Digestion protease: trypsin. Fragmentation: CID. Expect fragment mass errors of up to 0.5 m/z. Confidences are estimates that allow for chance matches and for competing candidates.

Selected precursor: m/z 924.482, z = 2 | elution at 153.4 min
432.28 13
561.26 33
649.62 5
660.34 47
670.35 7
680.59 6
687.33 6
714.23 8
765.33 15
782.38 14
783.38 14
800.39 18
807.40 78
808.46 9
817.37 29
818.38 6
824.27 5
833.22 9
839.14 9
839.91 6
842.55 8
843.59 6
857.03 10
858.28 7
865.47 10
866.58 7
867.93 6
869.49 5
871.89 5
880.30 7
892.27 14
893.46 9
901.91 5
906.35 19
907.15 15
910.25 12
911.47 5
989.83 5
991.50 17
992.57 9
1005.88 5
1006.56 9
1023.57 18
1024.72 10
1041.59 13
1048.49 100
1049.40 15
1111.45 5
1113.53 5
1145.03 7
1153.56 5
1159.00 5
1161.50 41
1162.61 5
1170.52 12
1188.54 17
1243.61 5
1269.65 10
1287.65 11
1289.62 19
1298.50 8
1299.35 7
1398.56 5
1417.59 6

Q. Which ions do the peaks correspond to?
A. 432.28 (y3 +EQR); 561.26 (y4 +E); 660.34 (y5 +V); 807.40 (y6 +F); 991.50 (y8 +AL); 1048.49 (y9 +G); 1161.50 (y10 +L); 1289.62 (y11 +Q); 817.37 (y14++ +TNE); 687.33 (b6); 800.39 (b7 +L); 1041.59 (b10 +GAL); 1188.54 (b11 +F); 1287.65 (b12 +V); 670.35 (b6-NH3); 782.38 (b7-H2O); 783.38 (b7-NH3); 1023.57 (b10-H2O); 1170.52 (b11-H2O); 1269.65 (b12-H2O); 808.46 (y6 iso1); 992.57 (y8 iso1); 1024.72 (b10-H2O iso1); 1049.40 (y9 iso1); 1162.61 (y10 iso1)

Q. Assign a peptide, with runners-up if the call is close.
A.
#1 TITNEQLGALFVEEQR | very high, 99%

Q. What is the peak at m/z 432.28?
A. m/z: 432.28 | Ion: y3 | Description: the last 3 residues (EQR), charge 1+

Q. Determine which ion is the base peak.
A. The peak at m/z 1048.49 is assigned to y9, which represents the last 9 residues (GALFVEEQR), charge 1+.

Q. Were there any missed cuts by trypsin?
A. Missed sites: 0.